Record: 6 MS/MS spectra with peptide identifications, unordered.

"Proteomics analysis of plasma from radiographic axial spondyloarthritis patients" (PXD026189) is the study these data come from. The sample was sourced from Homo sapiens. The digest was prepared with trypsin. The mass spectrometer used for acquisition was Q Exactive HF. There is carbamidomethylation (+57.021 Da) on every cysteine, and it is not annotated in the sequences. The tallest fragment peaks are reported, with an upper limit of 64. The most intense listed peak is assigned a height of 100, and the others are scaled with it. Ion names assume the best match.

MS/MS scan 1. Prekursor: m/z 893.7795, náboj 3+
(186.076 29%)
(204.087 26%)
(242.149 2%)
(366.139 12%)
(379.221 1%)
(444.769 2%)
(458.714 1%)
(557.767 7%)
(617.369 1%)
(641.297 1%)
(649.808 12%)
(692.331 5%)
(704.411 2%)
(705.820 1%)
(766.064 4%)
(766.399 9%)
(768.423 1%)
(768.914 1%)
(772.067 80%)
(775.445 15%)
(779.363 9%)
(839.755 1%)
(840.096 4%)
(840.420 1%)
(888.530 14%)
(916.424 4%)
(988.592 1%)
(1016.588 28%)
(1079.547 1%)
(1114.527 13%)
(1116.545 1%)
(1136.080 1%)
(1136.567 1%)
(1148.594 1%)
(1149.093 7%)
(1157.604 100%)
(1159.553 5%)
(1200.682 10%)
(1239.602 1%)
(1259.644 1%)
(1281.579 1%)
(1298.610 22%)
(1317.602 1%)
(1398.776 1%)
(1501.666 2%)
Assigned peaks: y6 at 692.331, y7 at 779.363, y8 at 916.424, y8++ at 458.714, y10 at 1114.527, y10++ at 557.767, y12 at 1298.610, y12++ at 649.808, y20++ at 1079.547, b6 at 704.411, b7 at 775.445, b8 at 888.530, b8++ at 444.769, b9 at 1016.588, b11 at 1200.682, b13 at 1398.776, b14++ at 768.423, y12-NH3 at 1281.579, y12-NH3++ at 641.297, b7-H2O++ at 379.221, a9 at 988.592, HexNAc-H2O oxonium at 186.076, HexNAc oxonium at 204.087, HexHexNAc oxonium at 366.139, Y0+++ at 772.067, Y1+++ at 839.755, Y0++ at 1157.604, LQ internal at 242.149
Assignment: RTFVLSALQPSPTHSSSNTQR and O-linked sugar of composition HexNAc1Hex1 (+365.132 Da), position not fixed by the fragments - fairly high

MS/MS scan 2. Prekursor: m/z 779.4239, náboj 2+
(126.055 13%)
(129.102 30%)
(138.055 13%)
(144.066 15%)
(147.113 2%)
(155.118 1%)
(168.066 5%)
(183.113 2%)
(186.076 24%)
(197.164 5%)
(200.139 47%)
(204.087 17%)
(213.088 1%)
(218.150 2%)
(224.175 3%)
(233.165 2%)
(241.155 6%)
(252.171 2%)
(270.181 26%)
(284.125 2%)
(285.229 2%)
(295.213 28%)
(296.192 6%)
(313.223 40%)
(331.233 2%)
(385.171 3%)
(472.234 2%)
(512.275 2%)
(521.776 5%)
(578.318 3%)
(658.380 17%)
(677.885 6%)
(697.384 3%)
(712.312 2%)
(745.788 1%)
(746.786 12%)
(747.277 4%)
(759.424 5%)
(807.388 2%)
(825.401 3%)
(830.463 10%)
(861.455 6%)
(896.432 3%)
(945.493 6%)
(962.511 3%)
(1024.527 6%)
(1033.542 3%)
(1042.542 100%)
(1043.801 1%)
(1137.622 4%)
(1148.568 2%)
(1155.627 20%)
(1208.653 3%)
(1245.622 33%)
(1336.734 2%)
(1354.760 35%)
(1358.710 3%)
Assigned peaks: y1 at 147.113, y2 at 218.150, y3 at 331.233, y6 at 658.380, y7 at 759.424, y8 at 830.463, y9 at 945.493, y10 at 1042.542, y10++ at 521.776, y11 at 1155.627, y11++ at 578.318, b2 at 200.139, b3 at 313.223, b7 at 697.384, b10 at 1024.527, b11 at 1137.622, b12 at 1208.653, y1-H2O at 129.102, b2-NH3 at 183.113, b3-H2O at 295.213, a3 at 285.229, HexNAc fragment oxonium at 138.055, HexNAc fragment oxonium at 144.066, HexNAc-2H2O oxonium at 168.066, HexNAc-H2O oxonium at 186.076, HexNAc oxonium at 204.087, Y0++ at 677.885, Y0 at 1354.760, PD internal at 213.088, PDA internal at 284.125, PDAT internal at 385.171, PTELA internal at 512.275
Assignment: AKLPDATPTELAK with O-linked sugar of composition HexNAc1 (+203.079 Da) (unlocalised) - fairly high

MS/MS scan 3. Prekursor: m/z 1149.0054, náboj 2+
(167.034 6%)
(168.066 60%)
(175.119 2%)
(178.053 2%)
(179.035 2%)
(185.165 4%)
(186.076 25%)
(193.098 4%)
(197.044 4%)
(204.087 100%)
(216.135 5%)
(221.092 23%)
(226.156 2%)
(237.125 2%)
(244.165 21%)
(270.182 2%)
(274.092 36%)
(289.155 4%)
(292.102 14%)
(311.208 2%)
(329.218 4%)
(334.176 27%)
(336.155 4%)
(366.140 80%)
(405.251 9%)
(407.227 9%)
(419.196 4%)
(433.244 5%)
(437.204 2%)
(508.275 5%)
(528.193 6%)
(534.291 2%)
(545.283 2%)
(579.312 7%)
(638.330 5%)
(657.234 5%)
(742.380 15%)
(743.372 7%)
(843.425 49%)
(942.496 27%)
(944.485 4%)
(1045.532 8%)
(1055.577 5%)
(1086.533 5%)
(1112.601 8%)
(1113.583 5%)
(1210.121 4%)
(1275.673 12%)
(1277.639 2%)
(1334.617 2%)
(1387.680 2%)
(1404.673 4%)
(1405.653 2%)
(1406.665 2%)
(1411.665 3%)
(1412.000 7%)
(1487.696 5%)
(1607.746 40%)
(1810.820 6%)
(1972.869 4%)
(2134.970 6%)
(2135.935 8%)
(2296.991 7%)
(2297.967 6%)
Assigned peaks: y2 at 244.165, y3 at 407.227, y4 at 508.275, y5 at 579.312, y6 at 742.380, y7 at 843.425, y8 at 942.496, y9 at 1055.577, y10 at 1112.601, b2 at 221.092, b3 at 334.176, b4 at 433.244, b5 at 534.291, y2-H2O at 226.156, a2 at 193.098, a4 at 405.251, HexNAc-2H2O oxonium at 168.066, HexNAc-H2O oxonium at 186.076, HexNAc oxonium at 204.087, NeuAc-H2O oxonium at 274.092, NeuAc oxonium at 292.102, HexHexNAc oxonium at 366.140, Hex2HexNAc oxonium at 528.193, Y0++ at 638.330, HexHexNAcNeuAc oxonium at 657.234, Y0 at 1275.673, GLV internal at 270.182, TYA internal at 336.155, TYAT internal at 437.204
Assignment: YGLVTYATYPK plus O-linked sugar of composition HexNAc2Hex2NeuAc1 (+1021.360 Da), site not determined - fairly high

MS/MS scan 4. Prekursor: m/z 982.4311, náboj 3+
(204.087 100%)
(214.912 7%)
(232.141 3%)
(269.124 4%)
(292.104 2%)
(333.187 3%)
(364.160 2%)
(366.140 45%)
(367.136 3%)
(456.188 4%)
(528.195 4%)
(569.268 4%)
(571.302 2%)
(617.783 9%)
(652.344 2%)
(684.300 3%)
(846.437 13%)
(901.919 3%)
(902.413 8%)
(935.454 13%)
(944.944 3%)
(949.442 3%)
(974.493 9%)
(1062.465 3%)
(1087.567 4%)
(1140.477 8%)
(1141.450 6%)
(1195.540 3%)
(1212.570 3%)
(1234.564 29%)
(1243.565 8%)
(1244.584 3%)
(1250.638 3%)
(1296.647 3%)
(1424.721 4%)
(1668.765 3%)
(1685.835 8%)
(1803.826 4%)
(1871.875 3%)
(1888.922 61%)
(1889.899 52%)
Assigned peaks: y2 at 232.141, y3 at 333.187, y8 at 846.437, y9 at 974.493, y10 at 1087.567, y11 at 1250.638, y13 at 1424.721, HexNAc oxonium at 204.087, HexHexNAc oxonium at 366.140, Hex2HexNAc oxonium at 528.195, Y1++ at 944.944, Y0 at 1685.835, Y1 at 1888.922
Assignment: FN[Glycan:HexNAc3Hex4]SSYLQGTNQITGR with an M+2 precursor - fairly high
Protein: Apolipoprotein B-100 (APOB, P04114); Protein's organism: Homo sapiens

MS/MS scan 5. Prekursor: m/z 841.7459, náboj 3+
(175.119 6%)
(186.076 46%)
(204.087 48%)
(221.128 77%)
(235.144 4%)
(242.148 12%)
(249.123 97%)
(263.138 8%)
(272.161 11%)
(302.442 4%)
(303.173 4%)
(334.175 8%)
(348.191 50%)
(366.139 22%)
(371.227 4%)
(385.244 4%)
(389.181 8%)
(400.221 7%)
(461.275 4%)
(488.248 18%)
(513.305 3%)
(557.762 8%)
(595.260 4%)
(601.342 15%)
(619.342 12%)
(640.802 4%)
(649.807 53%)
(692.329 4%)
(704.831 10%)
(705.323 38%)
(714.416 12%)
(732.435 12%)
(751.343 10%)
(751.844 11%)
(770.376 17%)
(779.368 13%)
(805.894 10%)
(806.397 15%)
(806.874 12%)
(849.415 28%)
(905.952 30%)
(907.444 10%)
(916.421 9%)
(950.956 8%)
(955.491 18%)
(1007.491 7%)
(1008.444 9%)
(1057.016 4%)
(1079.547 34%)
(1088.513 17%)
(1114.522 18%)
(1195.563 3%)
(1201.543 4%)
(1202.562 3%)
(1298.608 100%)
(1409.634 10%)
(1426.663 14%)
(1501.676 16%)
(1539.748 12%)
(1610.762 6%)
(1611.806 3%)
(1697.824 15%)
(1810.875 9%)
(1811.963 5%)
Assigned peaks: y1 at 175.119, y2 at 303.173, y6 at 692.329, y7 at 779.368, y8 at 916.421, y10 at 1114.522, y10++ at 557.762, y11 at 1201.543, y12 at 1298.608, y12++ at 649.807, y13 at 1426.663, y14 at 1539.748, y14++ at 770.376, y15 at 1610.762, y15++ at 805.894, y16 at 1697.824, y16++ at 849.415, y17 at 1810.875, y17++ at 905.952, y18++ at 955.491, b2 at 249.123, b3 at 348.191, b4 at 461.275, b6 at 619.342, b7 at 732.435, y12-H2O++ at 640.802, y13-NH3 at 1409.634, y13-H2O++ at 704.831, y13-NH3++ at 705.323, b6-H2O at 601.342, b7-H2O at 714.416, a2 at 221.128, HexNAc-H2O oxonium at 186.076, HexNAc oxonium at 204.087, HexHexNAc oxonium at 366.139, Y0++ at 1079.547, LQ internal at 242.148, LSA internal at 272.161, VLSA internal at 371.227, LSAL internal at 385.244, SALQ internal at 400.221, y15++ isotope at 806.397
Assignment: TFVLSALQPSPTHSSSNTQR with O-linked sugar of composition HexNAc1Hex1 (+365.132 Da) (unlocalised) - fairly high

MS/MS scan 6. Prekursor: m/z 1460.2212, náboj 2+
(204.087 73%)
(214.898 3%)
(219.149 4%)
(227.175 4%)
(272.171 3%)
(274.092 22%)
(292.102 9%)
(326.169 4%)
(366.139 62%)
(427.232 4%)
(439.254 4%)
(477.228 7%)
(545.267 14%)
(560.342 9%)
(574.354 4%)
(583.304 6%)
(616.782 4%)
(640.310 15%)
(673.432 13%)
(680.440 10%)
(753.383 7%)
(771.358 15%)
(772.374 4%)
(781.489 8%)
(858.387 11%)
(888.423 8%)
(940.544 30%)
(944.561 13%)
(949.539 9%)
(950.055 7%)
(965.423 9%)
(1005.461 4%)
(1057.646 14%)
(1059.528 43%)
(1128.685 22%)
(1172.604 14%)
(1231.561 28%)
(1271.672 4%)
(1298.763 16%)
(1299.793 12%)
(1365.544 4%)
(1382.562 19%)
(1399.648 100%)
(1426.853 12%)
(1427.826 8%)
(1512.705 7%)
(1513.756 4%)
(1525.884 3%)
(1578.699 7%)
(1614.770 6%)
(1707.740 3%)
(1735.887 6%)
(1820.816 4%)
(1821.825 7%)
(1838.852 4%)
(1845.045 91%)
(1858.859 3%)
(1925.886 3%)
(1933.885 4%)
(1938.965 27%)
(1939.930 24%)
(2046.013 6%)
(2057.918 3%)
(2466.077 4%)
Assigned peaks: y2 at 272.171, y6 at 680.440, y7 at 781.489, y8 at 944.561, y9 at 1057.646, y10 at 1128.685, y12 at 1298.763, y13 at 1426.853, y14 at 1525.884, b6-NH3 at 640.310, b7-NH3 at 753.383, HexNAc oxonium at 204.087, NeuAc-H2O oxonium at 274.092, NeuAc oxonium at 292.102, HexHexNAc oxonium at 366.139, Y0++ at 949.539
Assignment: QPFVQGLALYT[Glycan:O-HexNAc2Hex2NeuAc1]PVVLPR - fairly high
Protein: Angiotensinogen (AGT, P01019); Protein's organism: Homo sapiens